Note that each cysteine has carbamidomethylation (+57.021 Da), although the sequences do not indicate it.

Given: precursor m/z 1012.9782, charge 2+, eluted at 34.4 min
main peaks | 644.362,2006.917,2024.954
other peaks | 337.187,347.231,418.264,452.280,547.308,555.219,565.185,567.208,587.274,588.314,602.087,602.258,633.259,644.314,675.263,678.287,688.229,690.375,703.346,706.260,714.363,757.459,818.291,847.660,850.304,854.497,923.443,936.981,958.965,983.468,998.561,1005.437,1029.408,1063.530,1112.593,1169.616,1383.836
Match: YGCTTCIGNSGPLPEAISK
Conf.: 99%
Modifications: only the fixed ones
Formula: C85H137N23O30S2
Intensity explained: 64%
Backbone bonds with an ion: 8 of 18
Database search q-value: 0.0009
Source protein: Aconitate hydratase (acnA, A0A0H3CE29)
Measured neutral mass: 2023.942 Da
Specificity: one end was not made by the enzyme
Residues whose order the peaks leave open: Y1-I7, S10-G11, P12-L13, I17-K19
Peak identities:
m/z 347.231: y3
m/z 418.264: y4
m/z 547.308: y5
m/z 644.362: y6
m/z 854.497: y8
m/z 998.561: y10
m/z 1112.593: y11
m/z 1169.616: y12
m/z 2024.954: parent

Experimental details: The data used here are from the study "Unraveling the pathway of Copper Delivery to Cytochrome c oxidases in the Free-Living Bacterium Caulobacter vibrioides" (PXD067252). Sample organism: Caulobacter vibrioides NA1000. Sample conditions: strain: NA1000; material: whole cells. Cleavage enzyme: trypsin. Run on timsTOF Pro.